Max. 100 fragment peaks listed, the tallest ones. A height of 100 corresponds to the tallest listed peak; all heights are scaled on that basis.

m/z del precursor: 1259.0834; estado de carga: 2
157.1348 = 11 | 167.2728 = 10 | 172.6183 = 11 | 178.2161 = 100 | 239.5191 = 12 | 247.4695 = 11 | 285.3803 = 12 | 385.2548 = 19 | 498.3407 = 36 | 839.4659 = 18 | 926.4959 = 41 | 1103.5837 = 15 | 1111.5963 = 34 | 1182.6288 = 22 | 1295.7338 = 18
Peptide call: FLQDDEDDDELAGKSPEDLPLR
Confidence: good, 90%
Modified residues: none
Molecular formula: C107H165N27O43
Calculated mass: 2516.1555 Da
Backbone bonds with an ion: 7 of 21
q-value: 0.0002
Source protein: Wolframin (WFS1, O76024)
Organism: Homo sapiens
Cleavage: one end was not made by the enzyme
Peak identities: y3 = 385.25, y4 = 498.34, y7 = 839.47, y8 = 926.50, y10 = 1111.60, y11 = 1182.63, y12 = 1295.73

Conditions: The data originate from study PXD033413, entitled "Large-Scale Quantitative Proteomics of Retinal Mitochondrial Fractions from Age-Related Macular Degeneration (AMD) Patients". Taxon: Homo sapiens. Sample details: material: retinal pigment epithelium, organelle-enriched fraction; clinical group: no AMD (Minnesota Grading System stage 1). Protease: trypsin. The instrument in this experiment was Orbitrap Fusion Lumos.